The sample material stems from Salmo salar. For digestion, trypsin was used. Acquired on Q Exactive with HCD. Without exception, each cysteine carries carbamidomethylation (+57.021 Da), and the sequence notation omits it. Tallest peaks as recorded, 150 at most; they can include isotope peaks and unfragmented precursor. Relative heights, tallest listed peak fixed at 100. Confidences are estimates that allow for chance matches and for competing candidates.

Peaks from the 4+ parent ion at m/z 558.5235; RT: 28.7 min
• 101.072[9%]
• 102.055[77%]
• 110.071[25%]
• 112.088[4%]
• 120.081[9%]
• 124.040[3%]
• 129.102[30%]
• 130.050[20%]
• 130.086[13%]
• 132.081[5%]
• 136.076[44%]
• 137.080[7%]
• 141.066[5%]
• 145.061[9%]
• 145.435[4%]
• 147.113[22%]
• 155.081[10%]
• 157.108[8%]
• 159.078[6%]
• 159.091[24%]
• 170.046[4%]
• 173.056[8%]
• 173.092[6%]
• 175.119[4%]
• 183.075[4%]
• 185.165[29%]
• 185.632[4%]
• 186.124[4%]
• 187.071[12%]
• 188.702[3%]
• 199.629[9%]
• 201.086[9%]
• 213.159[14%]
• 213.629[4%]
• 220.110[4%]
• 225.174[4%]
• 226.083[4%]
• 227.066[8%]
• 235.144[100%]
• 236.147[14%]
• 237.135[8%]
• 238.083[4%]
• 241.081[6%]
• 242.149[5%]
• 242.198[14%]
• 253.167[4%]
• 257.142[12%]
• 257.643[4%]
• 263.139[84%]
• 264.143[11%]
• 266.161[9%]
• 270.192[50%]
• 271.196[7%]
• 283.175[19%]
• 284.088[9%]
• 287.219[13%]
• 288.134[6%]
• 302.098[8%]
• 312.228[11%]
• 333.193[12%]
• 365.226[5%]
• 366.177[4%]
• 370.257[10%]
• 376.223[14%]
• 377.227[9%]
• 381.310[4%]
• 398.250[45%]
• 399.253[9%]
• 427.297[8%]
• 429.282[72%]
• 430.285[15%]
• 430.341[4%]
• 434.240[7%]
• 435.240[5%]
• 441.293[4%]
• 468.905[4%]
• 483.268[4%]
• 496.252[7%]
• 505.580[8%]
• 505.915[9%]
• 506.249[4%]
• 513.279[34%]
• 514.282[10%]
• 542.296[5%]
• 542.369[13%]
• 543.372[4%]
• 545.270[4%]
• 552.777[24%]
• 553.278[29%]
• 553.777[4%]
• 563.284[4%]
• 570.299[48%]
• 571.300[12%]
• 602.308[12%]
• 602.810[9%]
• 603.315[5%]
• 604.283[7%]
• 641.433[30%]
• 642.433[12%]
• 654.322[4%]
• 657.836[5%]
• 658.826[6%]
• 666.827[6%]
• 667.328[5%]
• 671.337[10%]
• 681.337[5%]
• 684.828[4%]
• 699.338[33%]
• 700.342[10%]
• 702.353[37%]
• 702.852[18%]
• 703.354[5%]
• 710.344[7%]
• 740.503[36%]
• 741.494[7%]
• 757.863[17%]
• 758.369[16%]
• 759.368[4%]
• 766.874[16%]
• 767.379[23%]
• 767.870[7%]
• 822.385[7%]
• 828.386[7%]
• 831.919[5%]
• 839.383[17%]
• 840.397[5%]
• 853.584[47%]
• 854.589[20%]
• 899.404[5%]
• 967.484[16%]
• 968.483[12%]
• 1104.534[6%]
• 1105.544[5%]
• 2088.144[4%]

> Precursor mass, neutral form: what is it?
Using (m/z − 1.00728) × 4, the mass is 2230.065 Da.

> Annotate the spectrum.
147.11 (y1+ +K); 333.19 (y2+ +W); 434.24 (y3+ +T); 563.28 (y4+ +E); 710.34 (y5+ +F); 839.38 (y6+ +E); 967.48 (y7+ +K); 1104.53 (y8+ +H); 552.78 (y8++); 602.31 (y9++ +V); 666.83 (y10++ +E); 702.35 (y11++ +A); 766.87 (y12++ +E); 270.19 (b2+ +RL); 398.25 (b3+ +Q); 199.63 (b3++); 513.28 (b4+ +D); 257.14 (b4++); 570.30 (b5+ +G); 699.34 (b6+ +E); 828.39 (b7+ +E); 129.10 (y1-H2O+); 130.09 (y1-NH3+); 545.27 (y4-H2O+); 657.84 (y10-H2O++); 757.86 (y12-H2O++); 822.39 (y13-H2O++); 253.17 (b2-NH3+); 496.25 (b4-NH3+); 553.28 (b5-NH3+); 681.34 (b6-H2O+); 242.20 (a2+); 370.26 (a3+); 284.09 (DGE-H2O internal); 302.10 (DGE internal); 366.18 (EVH internal); 101.07 (imm Q); 102.06 (imm E); 110.07 (imm H); 112.09 (imm R-NH3); 120.08 (imm F); 159.09 (imm W); 257.64 (b4++ isotope); 271.20 (b2+ isotope); 399.25 (b3+ isotope); 514.28 (b4+ isotope); 571.30 (b5+ isotope); 602.81 (y9++ isotope); 603.32 (y9++ 2nd isotope); 667.33 (y10++ isotope); 700.34 (b6+ isotope); 702.85 (y11++ isotope); 703.35 (y11++ 2nd isotope); 758.37 (y12-H2O++ isotope); 767.38 (y12++ isotope); 968.48 (y7+ isotope); 1105.54 (y8+ isotope)

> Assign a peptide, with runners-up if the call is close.
RLQDGEEAEVHKEFETWK
Assignment confidence: 0.99
Apparently also in the isolation window: YVIVVIPGKK (2+), giving 263.14 (b2+); 376.22 (b3+); 429.28 (y4+); 542.37 (y5+); 641.43 (y6+); 740.50 (y7+); 853.58 (y8+)